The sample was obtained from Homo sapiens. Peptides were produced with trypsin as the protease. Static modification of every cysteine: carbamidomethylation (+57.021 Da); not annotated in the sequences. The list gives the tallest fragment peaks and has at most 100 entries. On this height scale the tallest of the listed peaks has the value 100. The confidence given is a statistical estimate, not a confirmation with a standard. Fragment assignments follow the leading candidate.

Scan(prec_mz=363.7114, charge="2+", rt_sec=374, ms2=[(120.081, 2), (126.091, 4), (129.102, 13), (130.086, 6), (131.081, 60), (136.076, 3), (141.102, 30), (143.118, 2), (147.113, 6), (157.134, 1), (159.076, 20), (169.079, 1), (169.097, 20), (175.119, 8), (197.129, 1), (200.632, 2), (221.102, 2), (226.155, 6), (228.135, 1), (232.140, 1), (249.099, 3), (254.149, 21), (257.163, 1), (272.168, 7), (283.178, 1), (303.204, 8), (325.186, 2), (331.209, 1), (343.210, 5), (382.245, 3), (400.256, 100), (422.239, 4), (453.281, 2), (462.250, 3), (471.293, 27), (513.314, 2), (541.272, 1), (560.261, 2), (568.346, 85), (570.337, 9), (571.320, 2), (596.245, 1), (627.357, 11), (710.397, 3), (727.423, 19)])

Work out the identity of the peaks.
ion	m/z
y4	400.256
a2	141.102
y5	471.293
int PVG	254.149
b2	169.097
y1-H2O	129.102
y3	303.204
y1	147.113
y1-NH3	130.086
y4-H2O	382.245
int APVG	325.186
y4++	200.632
a3	228.135

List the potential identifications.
{"APSAPVGK": "confident, 98%"}

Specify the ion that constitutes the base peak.
Identity of m/z 400.256: y4 - the last 4 residues (PVGK), charge 1+.

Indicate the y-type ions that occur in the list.
y1, y3, y4 and y5.

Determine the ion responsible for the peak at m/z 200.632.
You are looking at y4++ at m/z 200.632, which corresponds to the last 4 residues (PVGK), charge 2+.